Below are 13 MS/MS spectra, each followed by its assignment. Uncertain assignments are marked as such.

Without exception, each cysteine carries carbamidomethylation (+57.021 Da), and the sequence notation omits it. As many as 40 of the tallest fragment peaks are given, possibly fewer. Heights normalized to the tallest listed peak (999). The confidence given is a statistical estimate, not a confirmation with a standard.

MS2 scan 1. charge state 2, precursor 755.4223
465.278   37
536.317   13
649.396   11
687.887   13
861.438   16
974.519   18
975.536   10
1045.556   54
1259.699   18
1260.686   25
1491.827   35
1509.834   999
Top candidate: HLK[hydroxyisobutyryl]ALTSELANAR
P(correct): 40%
Measured neutral mass: 1508.830 Da
Peak labels: b3 = 465.278, b4 = 536.317, b5 = 649.396, y8 = 861.438, y9 = 974.519, y10 = 1045.556, y11 = 1259.699, parent = 1509.834

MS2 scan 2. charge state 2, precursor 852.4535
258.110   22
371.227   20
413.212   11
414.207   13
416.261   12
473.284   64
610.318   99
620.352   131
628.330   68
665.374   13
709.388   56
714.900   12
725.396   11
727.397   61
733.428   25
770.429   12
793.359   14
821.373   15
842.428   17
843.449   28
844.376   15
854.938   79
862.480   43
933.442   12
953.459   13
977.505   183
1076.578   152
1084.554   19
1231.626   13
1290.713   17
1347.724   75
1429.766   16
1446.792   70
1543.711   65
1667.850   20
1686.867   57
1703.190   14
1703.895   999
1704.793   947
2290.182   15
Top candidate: EQVGK[hydroxyisobutyryl]VDEIFGQLR
P(correct): 90%
Modified residues: hydroxyisobutyrylation on K5; Precursor mass error: +2.0 ppm; Species: Mus musculus; Measured neutral mass: 1702.892 Da
Peak labels: b2 = 258.110, internal VGK[hydroxyisobutyryl] = 371.227, y3 = 416.261, y4 = 473.284, b5-H2O = 610.318, y5 = 620.352, b5 = 628.330, y11-H2O(2+) = 665.374, b6-H2O = 709.388, y12-H2O(2+) = 714.900, b6 = 727.397, y6 = 733.428, b7 = 842.428, parent-H2O(2+) = 843.449, y7 = 862.480, b8-H2O = 953.459, y8 = 977.505, y9 = 1076.578, b9 = 1084.554, b10 = 1231.626, y10 = 1290.713, y11 = 1347.724, y12-NH3 = 1429.766, y12 = 1446.792, parent = 1703.895

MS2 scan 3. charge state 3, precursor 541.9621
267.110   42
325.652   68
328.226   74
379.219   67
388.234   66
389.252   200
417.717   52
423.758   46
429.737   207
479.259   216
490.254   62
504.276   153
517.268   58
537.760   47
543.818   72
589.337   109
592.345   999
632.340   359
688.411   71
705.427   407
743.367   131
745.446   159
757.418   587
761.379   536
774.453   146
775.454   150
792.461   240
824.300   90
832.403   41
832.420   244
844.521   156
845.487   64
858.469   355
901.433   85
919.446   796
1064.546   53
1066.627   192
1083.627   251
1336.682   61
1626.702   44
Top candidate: HEVLLISAEQDK[hydroxyisobutyryl]R
P(correct): 90%
Modified residues: hydroxyisobutyrylation on K12; Precursor mass error: +1.0 ppm; Species: Mus musculus; Measured neutral mass: 1622.864 Da
Peak labels: b2 = 267.110, y2 = 389.252, b4 = 479.259, y3 = 504.276, b5 = 592.345, y4 = 632.340, b6 = 705.427, y5-H2O = 743.367, y5 = 761.379, b7-H2O = 774.453, b7 = 792.461, y6 = 832.420, b8-H2O = 845.487, y7-H2O = 901.433, y7 = 919.446

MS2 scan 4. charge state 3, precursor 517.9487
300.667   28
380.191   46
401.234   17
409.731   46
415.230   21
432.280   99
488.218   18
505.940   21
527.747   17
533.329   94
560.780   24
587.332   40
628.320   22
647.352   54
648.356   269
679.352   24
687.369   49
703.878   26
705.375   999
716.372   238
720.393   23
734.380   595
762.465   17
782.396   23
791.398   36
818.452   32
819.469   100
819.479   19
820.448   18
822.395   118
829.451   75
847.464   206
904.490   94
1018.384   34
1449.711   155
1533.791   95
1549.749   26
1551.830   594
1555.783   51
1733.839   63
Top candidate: IEHPGLSIGDTAK[hydroxyisobutyryl]K
P(correct): 85%
Modified residues: hydroxyisobutyrylation on K13; Precursor mass error: -4.0 ppm; Species: Mus musculus; Measured neutral mass: 1550.824 Da
Peak labels: b3 = 380.191, y7(2+) = 409.731, b8-H2O(2+) = 415.230, y3 = 432.280, y4 = 533.329, b11(2+) = 560.780, b6 = 647.352, y5 = 648.356, y6-H2O = 687.369, y6 = 705.375, b7-H2O = 716.372, b7 = 734.380, y7 = 818.452, a8 = 819.469, b8-H2O = 829.451, b8 = 847.464, b9 = 904.490, parent = 1551.830

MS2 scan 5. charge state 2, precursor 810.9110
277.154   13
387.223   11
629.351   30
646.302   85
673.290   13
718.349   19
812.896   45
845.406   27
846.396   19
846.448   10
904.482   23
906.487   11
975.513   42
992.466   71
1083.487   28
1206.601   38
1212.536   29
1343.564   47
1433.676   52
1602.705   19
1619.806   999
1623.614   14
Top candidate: VSDIK[hydroxyisobutyryl]FQAPSGEEK
P(correct): 40%
Measured neutral mass: 1619.807 Da
Peak labels: b5 = 629.351, y6 = 646.302, y8 = 845.406, b7 = 904.482, b8 = 975.513, y9 = 992.466, y10 = 1206.601

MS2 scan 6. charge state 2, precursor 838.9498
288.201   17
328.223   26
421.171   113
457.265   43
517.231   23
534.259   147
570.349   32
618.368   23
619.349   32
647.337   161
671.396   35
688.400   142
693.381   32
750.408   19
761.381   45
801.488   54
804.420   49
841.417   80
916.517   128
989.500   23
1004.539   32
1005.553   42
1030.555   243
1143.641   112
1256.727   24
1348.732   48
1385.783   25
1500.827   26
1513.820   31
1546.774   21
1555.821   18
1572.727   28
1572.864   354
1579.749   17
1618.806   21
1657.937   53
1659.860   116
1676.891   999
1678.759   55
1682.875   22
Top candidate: YQELINDIAK[hydroxyisobutyryl]DIR
P(correct): 90%
Modified residues: hydroxyisobutyrylation on K10; Precursor mass error: +4.1 ppm; Species: Mus musculus; Measured neutral mass: 1675.885 Da
Peak labels: y2 = 288.201, b3 = 421.171, b4-NH3 = 517.231, b4 = 534.259, a5 = 619.349, b5 = 647.337, y5 = 688.400, y11(2+) = 693.381, b6 = 761.381, y6 = 801.488, y7 = 916.517, b8 = 989.500, y8 = 1030.555, y9 = 1143.641, y10 = 1256.727, y11 = 1385.783, y12 = 1513.820, parent = 1676.891

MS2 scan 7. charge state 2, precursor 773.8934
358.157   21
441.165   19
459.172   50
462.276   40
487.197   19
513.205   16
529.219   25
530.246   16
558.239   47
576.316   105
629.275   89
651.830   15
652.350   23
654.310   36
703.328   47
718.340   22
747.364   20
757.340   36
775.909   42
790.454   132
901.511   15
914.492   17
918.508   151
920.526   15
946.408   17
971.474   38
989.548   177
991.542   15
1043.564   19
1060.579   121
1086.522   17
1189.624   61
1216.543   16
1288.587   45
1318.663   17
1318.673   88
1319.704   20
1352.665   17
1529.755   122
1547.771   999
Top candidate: VEEEAAQK[hydroxyisobutyryl]NMALK
P(correct): 90%
Modified residues: hydroxyisobutyrylation on K8; Precursor mass error: +0.9 ppm; Species: Mus musculus; Measured neutral mass: 1545.772 Da
Peak labels: b3 = 358.157, internal EEEA = 459.172, y4 = 462.276, b4 = 487.197, a5 = 530.246, b5 = 558.239, y5 = 576.316, b6 = 629.275, b7 = 757.340, y6 = 790.454, y7 = 918.508, b8 = 971.474, y8 = 989.548, y9-NH3 = 1043.564, y9 = 1060.579, y10 = 1189.624, b10 = 1216.543, y11 = 1318.663

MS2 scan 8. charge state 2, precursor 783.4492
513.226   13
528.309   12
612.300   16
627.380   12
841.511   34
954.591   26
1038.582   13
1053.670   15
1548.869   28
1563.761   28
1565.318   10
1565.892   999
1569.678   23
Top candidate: PTNAEVLK[hydroxyisobutyryl]VLGNPK
P(correct): 40%
Measured neutral mass: 1564.884 Da
Peak labels: b5 = 513.226, y5 = 528.309, b6 = 612.300, y6 = 627.380, y7 = 841.511, y8 = 954.591, b9 = 1038.582, y9 = 1053.670, parent = 1565.892

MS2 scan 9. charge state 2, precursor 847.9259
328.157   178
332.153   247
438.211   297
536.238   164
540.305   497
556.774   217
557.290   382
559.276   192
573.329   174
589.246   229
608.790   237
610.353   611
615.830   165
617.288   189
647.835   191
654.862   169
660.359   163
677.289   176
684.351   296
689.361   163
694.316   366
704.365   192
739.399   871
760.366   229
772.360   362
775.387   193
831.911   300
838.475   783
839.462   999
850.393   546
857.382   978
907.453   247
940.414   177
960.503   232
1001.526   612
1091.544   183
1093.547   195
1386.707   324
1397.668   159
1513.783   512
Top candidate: VAQPK[hydroxyisobutyryl]EVYQQQQY
P(correct): 40%
Measured neutral mass: 1693.837 Da
Peak labels: internal PK[hydroxyisobutyryl]EV = 540.305, b9-NH3(2+) = 556.774, b5 = 610.353, y5-NH3 = 677.289, b11-H2O(2+) = 684.351, y5 = 694.316, b6 = 739.399, b7 = 838.475, y6 = 857.382, b8 = 1001.526, b12 = 1513.783

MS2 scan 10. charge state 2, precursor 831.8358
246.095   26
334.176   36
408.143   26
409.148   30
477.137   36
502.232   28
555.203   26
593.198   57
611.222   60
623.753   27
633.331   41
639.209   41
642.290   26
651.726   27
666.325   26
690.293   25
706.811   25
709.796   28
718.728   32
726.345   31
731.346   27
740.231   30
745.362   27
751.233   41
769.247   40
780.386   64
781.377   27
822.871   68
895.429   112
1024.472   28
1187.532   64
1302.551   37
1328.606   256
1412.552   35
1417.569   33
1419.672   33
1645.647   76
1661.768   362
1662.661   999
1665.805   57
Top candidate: NMDDYEDFDEK[hydroxyisobutyryl]R
P(correct): 90%
Modified residues: hydroxyisobutyrylation on K11; Precursor mass error: +3.3 ppm; Species: Mus musculus; Measured neutral mass: 1661.657 Da
Peak labels: b2 = 246.095, a5 = 611.222, y4 = 633.331, b5 = 639.209, b6-NH3 = 751.233, y5 = 780.386, y6 = 895.429, y7 = 1024.472, y8 = 1187.532, y9 = 1302.551, y10 = 1417.569

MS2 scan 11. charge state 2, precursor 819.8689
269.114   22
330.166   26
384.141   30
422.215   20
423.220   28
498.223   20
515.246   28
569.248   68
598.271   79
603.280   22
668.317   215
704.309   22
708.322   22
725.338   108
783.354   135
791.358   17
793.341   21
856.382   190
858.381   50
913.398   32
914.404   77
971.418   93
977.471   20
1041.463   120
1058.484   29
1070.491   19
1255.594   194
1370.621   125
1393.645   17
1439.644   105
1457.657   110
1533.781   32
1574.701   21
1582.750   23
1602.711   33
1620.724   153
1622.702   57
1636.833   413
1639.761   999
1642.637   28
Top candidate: HQGVM[Oxidation]VGMGQK[hydroxyisobutyryl]DSY
P(correct): 90%
Modified residues: oxidation on M5 and hydroxyisobutyrylation on K11; Precursor mass error: +3.3 ppm; Measured neutral mass: 1637.723 Da
Peak labels: y2 = 269.114, internal K[hydroxyisobutyryl]D = 330.166, y3 = 384.141, b4 = 422.215, internal GQK[hydroxyisobutyryl]D = 515.246, b5 = 569.248, y4 = 598.271, b6 = 668.317, b7-NH3 = 708.322, b7 = 725.338, y6 = 783.354, b8 = 856.382, b9 = 913.398, y7 = 914.404, y8 = 971.418, b10 = 1041.463, y9 = 1070.491, b11 = 1255.594, b12 = 1370.621, b13-H2O = 1439.644, b13 = 1457.657

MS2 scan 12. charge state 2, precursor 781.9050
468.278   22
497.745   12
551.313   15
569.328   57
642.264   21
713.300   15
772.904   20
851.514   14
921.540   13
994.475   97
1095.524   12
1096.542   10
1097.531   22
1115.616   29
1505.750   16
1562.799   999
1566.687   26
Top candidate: GPLK[Lactyl]TPIAAGHPSMN
P(correct): 40%
Measured neutral mass: 1561.795 Da
Peak labels: b4 = 468.278, y10(2+) = 497.745, b5-H2O = 551.313, b5 = 569.328, y6 = 642.264, y7 = 713.300, parent-H2O(2+) = 772.904, b9 = 921.540, y10 = 994.475, y11 = 1095.524, b11 = 1115.616, parent = 1562.799

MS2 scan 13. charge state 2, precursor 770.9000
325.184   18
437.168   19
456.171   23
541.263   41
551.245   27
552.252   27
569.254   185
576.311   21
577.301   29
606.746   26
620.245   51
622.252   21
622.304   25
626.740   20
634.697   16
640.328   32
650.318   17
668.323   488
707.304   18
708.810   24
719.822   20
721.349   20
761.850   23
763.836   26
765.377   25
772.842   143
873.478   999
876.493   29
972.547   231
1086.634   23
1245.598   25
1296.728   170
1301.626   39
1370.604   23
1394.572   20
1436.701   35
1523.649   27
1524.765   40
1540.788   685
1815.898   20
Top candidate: EDPNLVPSISNK[Lactyl]R
P(correct): 90%
Modified residues: lactylation on K12; Precursor mass error: -2.5 ppm; Measured neutral mass: 1539.785 Da
Peak labels: b4 = 456.171, a5 = 541.263, b5-H2O = 551.245, b5 = 569.254, y4 = 576.311, a6 = 640.328, b6-H2O = 650.318, b6 = 668.323, b7 = 765.377, y7 = 873.478, y8 = 972.547, y11 = 1296.728, parent = 1540.788

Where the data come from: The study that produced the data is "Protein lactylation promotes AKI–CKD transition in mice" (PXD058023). Organism of origin: Mus musculus. The digesting enzyme was trypsin. The data come from timsTOF Pro. Fragment peaks have been charge-reduced to 1+ wherever their charge could be determined.